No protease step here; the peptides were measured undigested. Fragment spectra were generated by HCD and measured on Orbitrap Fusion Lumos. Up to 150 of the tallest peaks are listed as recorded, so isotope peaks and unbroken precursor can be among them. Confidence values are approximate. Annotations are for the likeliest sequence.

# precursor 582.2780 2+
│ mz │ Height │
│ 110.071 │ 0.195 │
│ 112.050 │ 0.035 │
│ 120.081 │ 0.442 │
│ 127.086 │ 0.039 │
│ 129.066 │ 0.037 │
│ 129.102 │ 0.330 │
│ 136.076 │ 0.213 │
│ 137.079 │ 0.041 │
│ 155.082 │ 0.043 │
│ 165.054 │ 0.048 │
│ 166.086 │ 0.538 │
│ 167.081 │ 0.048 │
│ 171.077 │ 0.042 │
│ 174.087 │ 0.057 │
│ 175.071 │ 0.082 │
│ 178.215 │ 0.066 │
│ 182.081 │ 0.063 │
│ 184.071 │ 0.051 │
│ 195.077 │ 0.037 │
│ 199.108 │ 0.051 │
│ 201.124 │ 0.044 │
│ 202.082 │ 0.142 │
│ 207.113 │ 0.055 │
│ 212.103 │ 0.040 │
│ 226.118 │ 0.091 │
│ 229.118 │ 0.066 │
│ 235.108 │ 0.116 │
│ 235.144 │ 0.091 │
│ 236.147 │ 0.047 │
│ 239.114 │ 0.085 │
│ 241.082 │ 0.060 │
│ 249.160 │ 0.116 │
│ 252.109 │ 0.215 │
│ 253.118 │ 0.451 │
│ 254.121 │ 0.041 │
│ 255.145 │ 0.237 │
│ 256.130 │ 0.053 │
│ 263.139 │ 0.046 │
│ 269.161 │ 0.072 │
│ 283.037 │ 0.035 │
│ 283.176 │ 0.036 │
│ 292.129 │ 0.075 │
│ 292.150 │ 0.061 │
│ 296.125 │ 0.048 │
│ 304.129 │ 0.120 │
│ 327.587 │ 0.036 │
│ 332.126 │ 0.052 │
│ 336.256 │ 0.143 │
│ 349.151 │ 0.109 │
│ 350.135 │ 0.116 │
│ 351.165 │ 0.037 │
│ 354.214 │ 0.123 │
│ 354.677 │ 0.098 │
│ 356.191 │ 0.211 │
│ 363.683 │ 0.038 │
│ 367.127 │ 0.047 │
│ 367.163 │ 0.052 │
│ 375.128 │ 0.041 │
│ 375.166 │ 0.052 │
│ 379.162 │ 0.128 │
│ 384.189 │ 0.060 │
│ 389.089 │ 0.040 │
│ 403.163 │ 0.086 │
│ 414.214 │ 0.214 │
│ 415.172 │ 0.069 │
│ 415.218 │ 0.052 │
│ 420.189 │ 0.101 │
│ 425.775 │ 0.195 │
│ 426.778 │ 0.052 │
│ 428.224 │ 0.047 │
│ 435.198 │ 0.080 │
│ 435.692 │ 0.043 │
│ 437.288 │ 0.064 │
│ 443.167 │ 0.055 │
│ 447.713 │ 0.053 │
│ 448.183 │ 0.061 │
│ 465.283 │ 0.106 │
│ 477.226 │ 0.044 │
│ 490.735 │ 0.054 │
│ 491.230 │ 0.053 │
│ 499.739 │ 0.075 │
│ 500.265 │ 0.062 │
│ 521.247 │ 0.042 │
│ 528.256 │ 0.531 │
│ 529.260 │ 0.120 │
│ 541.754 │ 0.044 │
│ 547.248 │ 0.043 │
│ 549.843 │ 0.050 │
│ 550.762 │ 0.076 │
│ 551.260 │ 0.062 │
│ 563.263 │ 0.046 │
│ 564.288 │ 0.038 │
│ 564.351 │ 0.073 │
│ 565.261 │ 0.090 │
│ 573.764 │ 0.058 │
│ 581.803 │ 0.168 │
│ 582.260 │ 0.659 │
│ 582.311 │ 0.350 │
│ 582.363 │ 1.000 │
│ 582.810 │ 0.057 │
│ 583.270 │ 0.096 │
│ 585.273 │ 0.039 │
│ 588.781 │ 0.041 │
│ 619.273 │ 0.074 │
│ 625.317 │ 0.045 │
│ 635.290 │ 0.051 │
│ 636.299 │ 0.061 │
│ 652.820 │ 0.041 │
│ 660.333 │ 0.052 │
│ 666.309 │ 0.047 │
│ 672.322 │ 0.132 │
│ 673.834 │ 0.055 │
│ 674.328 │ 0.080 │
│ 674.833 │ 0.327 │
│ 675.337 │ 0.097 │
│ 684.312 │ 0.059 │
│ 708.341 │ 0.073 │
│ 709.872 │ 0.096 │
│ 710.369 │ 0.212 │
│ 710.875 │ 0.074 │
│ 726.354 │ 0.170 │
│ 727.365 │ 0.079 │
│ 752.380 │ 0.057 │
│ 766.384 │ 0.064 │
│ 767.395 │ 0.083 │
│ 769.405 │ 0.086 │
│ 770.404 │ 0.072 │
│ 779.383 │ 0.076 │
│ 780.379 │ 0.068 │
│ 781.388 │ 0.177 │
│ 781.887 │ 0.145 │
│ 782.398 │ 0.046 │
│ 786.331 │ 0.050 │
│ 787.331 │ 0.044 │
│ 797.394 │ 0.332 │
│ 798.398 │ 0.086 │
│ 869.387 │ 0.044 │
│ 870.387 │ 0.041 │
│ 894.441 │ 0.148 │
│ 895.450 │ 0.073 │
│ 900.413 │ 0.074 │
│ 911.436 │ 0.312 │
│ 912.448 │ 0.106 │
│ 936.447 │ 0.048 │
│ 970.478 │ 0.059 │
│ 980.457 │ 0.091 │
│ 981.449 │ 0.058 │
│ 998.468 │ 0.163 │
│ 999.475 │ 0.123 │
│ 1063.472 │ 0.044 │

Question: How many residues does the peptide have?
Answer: Peptide length = 10 residues.

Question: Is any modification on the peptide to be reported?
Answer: Negative.

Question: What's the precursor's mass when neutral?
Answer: 1162.541 Da [(m/z − 1.00728) × 2].

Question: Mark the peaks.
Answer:
mz,ion
166.086,y1 +F
253.118,y2 +S
367.163,y3 +N
636.299,y6 +PTA
414.214,b3 +IYH
528.256,b4 +N
726.354,b6 +PT
363.683,b6++
797.394,b7 +A
911.436,b8 +N
998.468,b9 +S
499.739,b9++
235.108,y2-H2O
349.151,y3-H2O
350.135,y3-NH3
420.189,y4-H2O
619.273,y6-NH3
869.387,y8-H2O
435.198,y8-H2O++
435.692,y8-NH3++
708.341,b6-H2O
354.677,b6-H2O++
779.383,b7-H2O
447.713,b8-NH3++
980.457,b9-H2O
490.735,b9-H2O++
491.230,b9-NH3++
249.160,a2
500.265,a4
769.405,a7
970.478,a9
573.764,p-NH3++
174.087,internal NS-CO
184.071,internal NS-H2O
199.108,internal PT
202.082,internal NS
212.103,internal NP
252.109,internal HN
384.189,internal NPTA
415.172,internal YHN
110.071,imm. H
120.081,imm. F
136.076,imm. Y
137.079,imm. Y iso1
254.121,y2 iso1
415.218,b3 iso1
529.260,b4 iso1
770.404,a7 iso1
798.398,b7 iso1
870.387,y8-H2O iso1
912.448,b8 iso1
999.475,b9 iso1

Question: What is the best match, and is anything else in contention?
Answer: IYHNPTANSF
Estimated confidence: 0.99

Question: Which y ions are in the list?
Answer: y1, y2, y3 and y6.

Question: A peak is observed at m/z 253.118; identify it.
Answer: Ion y2 is the peak at m/z 253.118: the last 2 residues (SF), charge 1+.

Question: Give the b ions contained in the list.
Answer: b3, b4, b6, b7, b8 and b9.